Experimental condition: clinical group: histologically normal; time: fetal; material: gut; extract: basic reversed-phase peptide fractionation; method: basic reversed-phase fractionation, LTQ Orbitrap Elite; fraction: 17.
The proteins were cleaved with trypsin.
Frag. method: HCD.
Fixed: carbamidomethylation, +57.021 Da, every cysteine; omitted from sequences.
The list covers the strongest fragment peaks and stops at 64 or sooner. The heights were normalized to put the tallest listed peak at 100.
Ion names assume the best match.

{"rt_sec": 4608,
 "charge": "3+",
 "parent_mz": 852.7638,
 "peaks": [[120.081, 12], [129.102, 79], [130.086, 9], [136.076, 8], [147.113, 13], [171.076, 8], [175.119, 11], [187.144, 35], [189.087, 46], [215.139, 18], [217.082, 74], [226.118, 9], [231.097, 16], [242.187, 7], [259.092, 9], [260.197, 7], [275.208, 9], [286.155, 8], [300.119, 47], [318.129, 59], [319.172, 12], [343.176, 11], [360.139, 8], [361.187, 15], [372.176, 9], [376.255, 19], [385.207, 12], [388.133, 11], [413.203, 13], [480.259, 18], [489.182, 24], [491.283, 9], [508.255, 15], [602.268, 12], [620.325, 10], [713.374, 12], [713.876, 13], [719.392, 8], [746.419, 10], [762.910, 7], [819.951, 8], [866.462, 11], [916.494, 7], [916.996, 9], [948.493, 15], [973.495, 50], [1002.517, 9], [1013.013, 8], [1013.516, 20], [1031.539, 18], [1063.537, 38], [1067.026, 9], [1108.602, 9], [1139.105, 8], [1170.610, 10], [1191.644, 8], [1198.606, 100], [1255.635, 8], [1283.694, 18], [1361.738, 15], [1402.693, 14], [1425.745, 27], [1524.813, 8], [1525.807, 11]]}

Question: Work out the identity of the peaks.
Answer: 147.113 y1+ +K | 275.208 y2+ +K | 376.255 y3+ +T | 491.283 y4+ +D | 620.325 y5+ +E | 719.392 y6+ +V | 866.462 y7+ +F | 1108.602 y9+ +NK | 1255.635 y10+ +M[+15.9949] | 1425.745 y12+ +GL | 713.374 y12++ | 1524.813 y13+ +V | 762.910 y13++ | 948.493 y16++ +EEL | 1013.013 y17++ +E | 1063.537 y18++ +T | 1170.610 y20++ +TI | 217.082 b2+ +SE | 318.129 b3+ +T | 129.102 y1-H2O+ | 130.086 y1-NH3+ | 1191.644 y10-CH4SO+ | 1361.738 y12-CH4SO+ | 916.494 y16-CH4SO++ | 1031.539 y18-CH4SO++ | 300.119 b3-H2O+ | 413.203 b4-H2O+ | 189.087 a2+ | 187.144 internal TI-CO | 215.139 internal TI | 231.097 internal ET | 259.092 internal EE | 360.139 internal TEE | 372.176 internal EEL | 388.133 internal EEE | 489.182 internal TEEE | 120.081 imm. F | 713.876 y12++ M+1 | 916.996 y16-CH4SO++ M+1 | 1013.516 y17++ M+1 | 1525.807 y13+ M+1

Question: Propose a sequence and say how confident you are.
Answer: SETITEEELVGLM[+15.9949]NKFVEDTKK (99%)